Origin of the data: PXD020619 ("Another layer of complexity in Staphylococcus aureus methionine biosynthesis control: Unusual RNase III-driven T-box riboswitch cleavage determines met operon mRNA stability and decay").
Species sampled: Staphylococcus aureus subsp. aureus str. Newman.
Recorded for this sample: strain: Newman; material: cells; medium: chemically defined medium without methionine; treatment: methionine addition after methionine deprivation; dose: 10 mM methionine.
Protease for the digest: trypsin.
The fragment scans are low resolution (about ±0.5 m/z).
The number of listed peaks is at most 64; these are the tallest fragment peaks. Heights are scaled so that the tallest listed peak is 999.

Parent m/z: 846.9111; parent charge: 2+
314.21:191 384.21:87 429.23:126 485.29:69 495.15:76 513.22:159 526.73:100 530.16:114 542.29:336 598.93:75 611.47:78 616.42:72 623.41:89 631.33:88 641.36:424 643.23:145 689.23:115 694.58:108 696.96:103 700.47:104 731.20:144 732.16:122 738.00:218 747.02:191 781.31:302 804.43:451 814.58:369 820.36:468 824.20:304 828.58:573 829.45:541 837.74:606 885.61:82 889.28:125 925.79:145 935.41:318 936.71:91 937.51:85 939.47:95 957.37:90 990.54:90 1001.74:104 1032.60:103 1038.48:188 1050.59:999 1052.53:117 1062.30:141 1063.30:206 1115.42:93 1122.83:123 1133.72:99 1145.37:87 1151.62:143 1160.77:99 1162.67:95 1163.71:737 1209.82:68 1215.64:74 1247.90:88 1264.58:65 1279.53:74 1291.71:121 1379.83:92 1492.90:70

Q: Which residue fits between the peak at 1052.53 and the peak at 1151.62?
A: Delta = 99.09; match: valine (V) (residue mass 99.07).

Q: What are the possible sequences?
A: ISSNQLDMYVLDER[Label:13C(6)15N(4)] (99%)

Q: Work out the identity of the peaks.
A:
y2 314.21
b4-H2O 384.21
y3 429.23
b5-NH3 513.22
b5 530.16
y4 542.29
y5-H2O 623.41
y5 641.36
b6 643.23
y12-H2O²⁺ 738.00
y12²⁺ 747.02
y6 804.43
precursor-H2O²⁺ 837.74
y7 935.41
y8 1050.59
b9 1052.53
b10 1151.62
y9 1163.71
b11 1264.58
y10 1291.71
y12 1492.90

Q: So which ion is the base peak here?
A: The peak at m/z 1050.59 belongs to y8, i.e. the last 8 residues (DMYVLDER), charge 1+.

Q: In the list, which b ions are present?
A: b5, b6, b9, b10 and b11.

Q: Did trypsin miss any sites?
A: It has none.

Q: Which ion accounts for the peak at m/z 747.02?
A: That peak, m/z 747.02, is y12²⁺: the last 12 residues (SNQLDMYVLDER), charge 2+.